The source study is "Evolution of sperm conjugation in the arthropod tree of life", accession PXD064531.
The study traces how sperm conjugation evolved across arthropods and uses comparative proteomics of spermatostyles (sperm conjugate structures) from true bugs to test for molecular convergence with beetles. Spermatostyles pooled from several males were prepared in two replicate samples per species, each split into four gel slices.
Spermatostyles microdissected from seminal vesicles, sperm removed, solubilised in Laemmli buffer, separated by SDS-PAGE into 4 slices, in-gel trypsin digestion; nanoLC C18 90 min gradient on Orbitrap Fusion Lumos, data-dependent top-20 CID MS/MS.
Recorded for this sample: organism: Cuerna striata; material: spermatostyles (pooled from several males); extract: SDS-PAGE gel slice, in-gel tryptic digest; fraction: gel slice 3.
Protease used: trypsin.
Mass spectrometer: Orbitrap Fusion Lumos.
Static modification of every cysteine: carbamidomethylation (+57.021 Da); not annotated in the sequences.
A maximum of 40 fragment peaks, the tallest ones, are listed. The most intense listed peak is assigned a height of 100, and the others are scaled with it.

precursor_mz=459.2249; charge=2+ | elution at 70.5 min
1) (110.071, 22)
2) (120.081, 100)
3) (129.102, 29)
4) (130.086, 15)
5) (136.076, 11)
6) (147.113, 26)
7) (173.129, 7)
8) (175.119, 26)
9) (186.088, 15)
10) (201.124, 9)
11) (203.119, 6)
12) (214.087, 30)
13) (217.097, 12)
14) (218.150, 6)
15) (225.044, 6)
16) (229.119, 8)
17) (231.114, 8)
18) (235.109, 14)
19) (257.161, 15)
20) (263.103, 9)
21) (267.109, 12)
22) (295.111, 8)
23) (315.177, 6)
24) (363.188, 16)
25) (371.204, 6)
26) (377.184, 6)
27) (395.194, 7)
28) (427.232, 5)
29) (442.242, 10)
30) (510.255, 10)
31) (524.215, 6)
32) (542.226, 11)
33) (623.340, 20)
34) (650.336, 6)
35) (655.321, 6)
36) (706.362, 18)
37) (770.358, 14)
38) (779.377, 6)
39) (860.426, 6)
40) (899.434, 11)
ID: FM[Oxidation]LFSEK, secure
Chemical formula: C43H64N8O12S | Theoretical neutral mass: 916.4364 Da | Error: -1.3 ppm | Share of listed intensity explained: 41% | Precursor neutral mass: 916.435 Da | Residues the ladder does not order: F1-M2, S5-E6
Peaks accounted for: 147.113 y_1+ | 363.188 y_3+ | 510.255 y_4+ | 623.340 y_5+ | 295.111 b_2+ | 129.102 y_1-H2O+ | 130.086 y_1-NH3+ | 231.114 b_2-CH4SO+ | 120.081 F immonium